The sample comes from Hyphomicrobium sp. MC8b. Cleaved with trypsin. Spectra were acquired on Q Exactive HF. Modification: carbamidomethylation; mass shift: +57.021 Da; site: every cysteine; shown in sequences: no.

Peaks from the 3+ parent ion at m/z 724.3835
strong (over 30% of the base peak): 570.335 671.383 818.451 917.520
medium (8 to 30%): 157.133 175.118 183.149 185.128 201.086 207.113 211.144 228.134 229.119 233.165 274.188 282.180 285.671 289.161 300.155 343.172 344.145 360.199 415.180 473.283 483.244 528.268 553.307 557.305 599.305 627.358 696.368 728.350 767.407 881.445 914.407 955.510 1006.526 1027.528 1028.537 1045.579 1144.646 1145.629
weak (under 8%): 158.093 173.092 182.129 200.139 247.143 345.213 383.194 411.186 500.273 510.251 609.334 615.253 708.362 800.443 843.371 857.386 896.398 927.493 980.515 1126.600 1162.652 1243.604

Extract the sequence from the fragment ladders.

Neutral precursor mass: 2170.129 Da, from m/z 724.3835 at charge 3+.

y ladder, starting at 19.018 for water plus a proton, read from the C-terminus:
y1 175.118: +156.100 = R
y? 289.161: +114.043 = possibly N, or G + G
y? 360.199: +71.038 = A
y? 473.283: +113.084 = L/I
y? 570.335: +97.052 = P
y? 671.383: +101.048 = T
y? 818.451: +147.068 = F
y? 917.520: +99.069 = V
y? 1045.579: +128.059 = Q
y? 1144.646: +99.067 = V
Subtracting the last y ion from MH+: 1026.49 = a stretch of undetermined residues

In the b series, reading runs from the N-terminus and begins at a proton (1.007):
b2 185.128: +184.121 = a gap that may be A + L/I (this step gives no order)
b3 300.155: +115.027 = D
b4 415.180: +115.025 = D
b5 528.268: +113.088 = L/I
b6 599.305: +71.037 = A
b7 728.350: +129.045 = E
b8 857.386: +129.036 = E
b9 914.407: +57.021 = G

Joining the ladders at b 914.407 and y 1144.646: 113.09 = L/I

Partial sequence: {184.121}DDLAEEGLVQVFTPLA{114.043}R. I and L are not distinguished.

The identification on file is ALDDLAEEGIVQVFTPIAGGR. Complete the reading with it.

184.121 = AL (calculated 184.121)
114.043 = GG (calculated 114.043)
Peptide mass: 2170.127 Da (calculated).

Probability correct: 99%
Fragment annotation: y1 +R = 175.118, y3 +GG = 289.161, y4 +A = 360.199, y5 +I = 473.283, y6 +P = 570.335, y6 2+ = 285.671, y7 +T = 671.383, y8 +F = 818.451, y9 +V = 917.520, y10 +Q = 1045.579, y11 +V = 1144.646, b2 +AL = 185.128, b3 +D = 300.155, b4 +D = 415.180, b5 +L = 528.268, b6 +A = 599.305, b7 +E = 728.350, b8 +E = 857.386, b9 +G = 914.407, y1-NH3 = 158.093, y4-NH3 = 343.172, y6-NH3 = 553.307, y8-H2O = 800.443, y18-H2O 2+ = 927.493, b5-H2O = 510.251, b9-H2O = 896.398, a2 = 157.133, a5 = 500.273, int(AE-CO) = 173.092, int(PI-CO) = 183.149, int(VQ-CO) = 200.139, int(AE) = 201.086, int(PI) = 211.144, int(VQ) = 228.134, int(LD) = 229.119, int(VF) = 247.143, int(PIA) = 282.180, int(LDD) = 344.145